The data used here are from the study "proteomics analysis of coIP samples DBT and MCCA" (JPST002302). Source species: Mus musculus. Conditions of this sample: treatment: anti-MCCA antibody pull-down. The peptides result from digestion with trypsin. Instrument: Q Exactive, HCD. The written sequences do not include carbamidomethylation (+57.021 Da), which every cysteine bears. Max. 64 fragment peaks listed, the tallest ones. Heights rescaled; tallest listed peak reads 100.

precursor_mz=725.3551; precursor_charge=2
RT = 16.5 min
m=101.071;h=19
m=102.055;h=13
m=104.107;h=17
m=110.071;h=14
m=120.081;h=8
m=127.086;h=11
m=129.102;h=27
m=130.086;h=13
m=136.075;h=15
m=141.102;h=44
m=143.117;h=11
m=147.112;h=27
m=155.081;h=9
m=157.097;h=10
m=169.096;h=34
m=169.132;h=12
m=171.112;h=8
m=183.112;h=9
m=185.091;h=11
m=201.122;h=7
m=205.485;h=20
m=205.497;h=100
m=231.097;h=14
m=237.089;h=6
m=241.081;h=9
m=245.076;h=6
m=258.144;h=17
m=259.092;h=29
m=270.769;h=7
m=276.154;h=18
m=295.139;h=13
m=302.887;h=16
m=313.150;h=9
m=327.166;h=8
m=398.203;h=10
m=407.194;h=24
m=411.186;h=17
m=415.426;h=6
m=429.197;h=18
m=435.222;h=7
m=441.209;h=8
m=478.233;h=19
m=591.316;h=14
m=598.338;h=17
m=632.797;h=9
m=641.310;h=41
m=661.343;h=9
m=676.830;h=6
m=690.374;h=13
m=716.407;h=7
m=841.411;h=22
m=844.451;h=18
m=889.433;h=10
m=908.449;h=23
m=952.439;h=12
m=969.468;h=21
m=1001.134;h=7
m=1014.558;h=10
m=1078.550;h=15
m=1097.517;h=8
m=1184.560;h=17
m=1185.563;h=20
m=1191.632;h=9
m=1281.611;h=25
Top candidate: PAPSQQSYLAMEK
Assignment confidence: 99%
Elemental formula: C63H100N16O21S; Theoretical neutral mass: 1448.6970 Da; Bond coverage: 11 of 12; Organism: Mus musculus
Annotated peaks:
101.071 → immonium Q
102.055 → immonium E
129.102 → y1-H2O
130.086 → y1-NH3
136.075 → immonium Y
141.102 → a2
147.112 → y1
169.096 → b2
258.144 → y2-H2O
276.154 → y2
295.139 → internal PSQ-H2O
313.150 → internal PSQ
407.194 → y3
435.222 → internal SYLA
441.209 → internal PSQQ
478.233 → y4
591.316 → y5
632.797 → y11-NH3++
641.310 → y11++
676.830 → y12++
841.411 → y7
952.439 → y8-NH3
969.468 → y8
1097.517 → y9
1184.560 → y10
1185.563 → y10 iso1
1281.611 → y11